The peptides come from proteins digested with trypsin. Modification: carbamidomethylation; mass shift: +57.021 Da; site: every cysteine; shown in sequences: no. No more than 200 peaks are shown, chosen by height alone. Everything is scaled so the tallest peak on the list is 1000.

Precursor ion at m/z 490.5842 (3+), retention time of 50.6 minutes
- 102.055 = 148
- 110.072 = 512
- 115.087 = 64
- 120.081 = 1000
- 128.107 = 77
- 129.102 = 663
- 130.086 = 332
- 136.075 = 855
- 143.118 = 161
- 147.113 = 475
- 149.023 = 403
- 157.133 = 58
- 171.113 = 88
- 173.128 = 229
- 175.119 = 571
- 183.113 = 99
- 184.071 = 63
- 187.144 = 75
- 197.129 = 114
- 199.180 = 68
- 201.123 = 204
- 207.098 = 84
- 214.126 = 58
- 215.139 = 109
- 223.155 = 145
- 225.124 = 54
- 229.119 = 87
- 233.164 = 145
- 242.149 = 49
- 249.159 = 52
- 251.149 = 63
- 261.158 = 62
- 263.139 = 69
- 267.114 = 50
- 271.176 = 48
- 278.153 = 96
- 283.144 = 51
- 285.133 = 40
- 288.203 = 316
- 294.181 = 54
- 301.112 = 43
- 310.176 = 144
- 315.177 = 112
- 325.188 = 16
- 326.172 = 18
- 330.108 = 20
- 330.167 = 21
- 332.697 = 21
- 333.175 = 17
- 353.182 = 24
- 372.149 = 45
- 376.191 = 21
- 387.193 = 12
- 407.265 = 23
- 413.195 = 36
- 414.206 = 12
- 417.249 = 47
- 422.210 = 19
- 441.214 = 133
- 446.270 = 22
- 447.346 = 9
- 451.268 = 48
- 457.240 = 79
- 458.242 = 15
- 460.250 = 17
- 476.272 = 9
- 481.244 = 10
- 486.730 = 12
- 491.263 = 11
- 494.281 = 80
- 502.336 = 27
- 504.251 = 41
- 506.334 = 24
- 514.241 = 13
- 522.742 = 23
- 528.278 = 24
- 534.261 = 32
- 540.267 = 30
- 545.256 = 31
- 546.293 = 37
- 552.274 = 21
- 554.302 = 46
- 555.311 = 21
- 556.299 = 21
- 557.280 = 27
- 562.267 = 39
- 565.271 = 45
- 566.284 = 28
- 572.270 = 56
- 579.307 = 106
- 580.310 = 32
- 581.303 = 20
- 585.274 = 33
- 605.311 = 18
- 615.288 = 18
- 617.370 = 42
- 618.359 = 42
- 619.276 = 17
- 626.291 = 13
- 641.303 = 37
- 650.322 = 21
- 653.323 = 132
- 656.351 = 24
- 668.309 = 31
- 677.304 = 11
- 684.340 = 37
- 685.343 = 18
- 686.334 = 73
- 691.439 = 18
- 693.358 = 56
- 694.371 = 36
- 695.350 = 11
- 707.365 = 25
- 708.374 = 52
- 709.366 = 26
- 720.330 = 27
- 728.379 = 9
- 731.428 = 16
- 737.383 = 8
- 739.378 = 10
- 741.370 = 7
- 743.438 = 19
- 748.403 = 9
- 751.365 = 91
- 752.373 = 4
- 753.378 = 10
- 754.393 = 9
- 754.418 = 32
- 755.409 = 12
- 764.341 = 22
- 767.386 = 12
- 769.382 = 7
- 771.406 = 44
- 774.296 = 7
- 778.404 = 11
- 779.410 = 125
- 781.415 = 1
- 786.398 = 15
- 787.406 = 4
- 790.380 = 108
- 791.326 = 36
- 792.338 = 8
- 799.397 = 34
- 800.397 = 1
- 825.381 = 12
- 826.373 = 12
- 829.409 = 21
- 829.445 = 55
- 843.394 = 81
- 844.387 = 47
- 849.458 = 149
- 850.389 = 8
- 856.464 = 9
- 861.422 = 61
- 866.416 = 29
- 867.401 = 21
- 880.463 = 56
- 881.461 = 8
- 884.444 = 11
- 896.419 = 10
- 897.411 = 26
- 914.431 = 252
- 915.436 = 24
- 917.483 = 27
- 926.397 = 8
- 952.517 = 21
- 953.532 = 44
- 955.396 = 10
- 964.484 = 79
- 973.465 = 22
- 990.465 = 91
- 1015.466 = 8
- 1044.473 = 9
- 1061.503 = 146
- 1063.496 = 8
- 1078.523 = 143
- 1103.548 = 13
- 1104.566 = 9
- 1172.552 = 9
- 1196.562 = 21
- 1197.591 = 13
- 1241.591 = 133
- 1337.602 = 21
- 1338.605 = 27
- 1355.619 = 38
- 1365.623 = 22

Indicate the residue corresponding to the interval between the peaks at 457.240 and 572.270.
The observed gap, 115.030, agrees with the residue mass of aspartate (D), 115.027.

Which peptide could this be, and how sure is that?
VANRNETIDFYK
How sure: 0.99
Could also be: none close

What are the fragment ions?
147.113: y1, 310.176: y2, 457.240: y3, 572.270: y4, 786.398: y6, 650.322: y10++, 171.113: b2, 278.153: b5++, 684.340: b6, 129.102: y1-H2O, 130.086: y1-NH3, 880.463: b8-H2O, 143.118: a2, 330.167: int(TID), 102.055: immonium E, 120.081: immonium F, 136.075: immonium Y, 458.242: y3 M+1, 685.343: b6 M+1, 787.406: y6 M+1, 881.461: b8-H2O M+1
Looks chimeric with: NNYNDRFEEIR [z=3] - 175.119: y1, 288.203: y2, 693.358: y5, 849.458: y6, 964.484: y7, 1078.523: y8, 1241.591: y9